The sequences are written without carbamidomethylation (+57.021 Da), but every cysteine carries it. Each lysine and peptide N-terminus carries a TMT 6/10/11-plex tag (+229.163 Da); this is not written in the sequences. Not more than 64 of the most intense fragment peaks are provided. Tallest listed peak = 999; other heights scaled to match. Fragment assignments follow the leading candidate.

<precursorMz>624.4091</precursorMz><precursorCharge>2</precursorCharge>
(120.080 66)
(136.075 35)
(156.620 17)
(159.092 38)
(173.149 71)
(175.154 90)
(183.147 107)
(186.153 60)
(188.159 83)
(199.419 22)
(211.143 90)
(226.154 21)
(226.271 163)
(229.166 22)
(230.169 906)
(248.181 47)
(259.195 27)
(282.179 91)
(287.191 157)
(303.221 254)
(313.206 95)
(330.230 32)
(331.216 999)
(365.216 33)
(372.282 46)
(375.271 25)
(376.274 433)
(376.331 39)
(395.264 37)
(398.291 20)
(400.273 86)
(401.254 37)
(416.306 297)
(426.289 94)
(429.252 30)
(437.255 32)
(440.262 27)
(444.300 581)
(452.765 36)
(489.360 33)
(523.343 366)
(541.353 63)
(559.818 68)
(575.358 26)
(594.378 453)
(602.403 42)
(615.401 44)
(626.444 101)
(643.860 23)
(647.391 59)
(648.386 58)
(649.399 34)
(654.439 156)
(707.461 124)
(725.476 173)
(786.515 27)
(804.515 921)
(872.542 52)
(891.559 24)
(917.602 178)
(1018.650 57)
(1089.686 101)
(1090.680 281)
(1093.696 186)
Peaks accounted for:
m/z 120.080: immonium F
m/z 183.147: int LP-CO
m/z 211.143: int LP
m/z 230.169: intact tag
m/z 282.179: int PIA
m/z 303.221: a1
m/z 331.216: b1
m/z 376.274: y1
m/z 395.264: int LPIA
m/z 416.306: a2
m/z 426.289: b2-H2O
m/z 444.300: b2
m/z 523.343: y2
m/z 541.353: b3
m/z 594.378: y3
m/z 615.401: parent-H2O 2+
m/z 626.444: a4
m/z 654.439: b4
m/z 707.461: y4
m/z 725.476: b5
m/z 804.515: y5
m/z 872.542: b6
m/z 917.602: y6
Leading candidate: TLPIAFK, 99%
Chemical formula: C55[13C]8H104N10[15N]2O13
Monoisotopic mass: 1246.8055 Da
Backbone bonds with an ion: 6 of 6
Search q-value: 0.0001
Protein's organism: Homo sapiens
Observed mass: 1246.804 Da

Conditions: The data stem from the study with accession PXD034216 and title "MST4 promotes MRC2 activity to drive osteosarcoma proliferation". Taxonomy: Homo sapiens. Recorded for this sample: strain: SaOS-2; material: osteosarcoma cells; tmt mix: MST4 overexpression and empty vector control, three replicates each. Proteins were proteolysed with trypsin. The instrument was Orbitrap Fusion, and the fragmentation method was HCD.